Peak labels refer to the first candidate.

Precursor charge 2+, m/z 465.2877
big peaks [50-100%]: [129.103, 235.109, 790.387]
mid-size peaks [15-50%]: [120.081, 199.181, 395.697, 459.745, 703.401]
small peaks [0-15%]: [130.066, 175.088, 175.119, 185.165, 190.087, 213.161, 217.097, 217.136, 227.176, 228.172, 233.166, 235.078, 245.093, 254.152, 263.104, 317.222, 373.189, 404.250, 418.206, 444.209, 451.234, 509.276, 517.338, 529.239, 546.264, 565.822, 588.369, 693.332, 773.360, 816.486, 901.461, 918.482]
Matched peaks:
m/z 317.22: y3
m/z 404.25: y4
m/z 517.34: y5
m/z 588.37: y6
m/z 703.40: y7
m/z 816.49: y8
m/z 227.18: b2
m/z 129.10: y1-H2O
m/z 199.18: a2
Rank 1: LIDAISGLK - high, 90%
Mods: none
Theoretical neutral mass: 928.5593 Da
Share of listed intensity explained: 30%
Backbone bonds with an ion: 6 of 8
Protein match: DUF499 domain-containing protein (GFC01_12375, A0A6N7ISI3)
Residues: 558-566
Order not fixed by the main ion series: G7-K9
Further peaks fit a co-eluting peptide: DFIVKPFQQDR (3+), giving y1 175.12, b2 263.10, y3 418.21, y4 546.26, y5 693.33, y6 790.39, y7 918.48

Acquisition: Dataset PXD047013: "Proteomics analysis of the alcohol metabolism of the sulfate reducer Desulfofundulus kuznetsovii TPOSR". The biological source of the sample is Desulfofundulus sp. TPOSR. Experimental condition: strain: TPOSR (DSM 110707); genome: GCF_011393055.1; material: cells; treatment: lactate (20 mM) as electron donor; time: mid-exponential phase. The enzyme used for digestion was trypsin. Acquisition details: instrument Orbitrap Exploris 480, fragmentation HCD.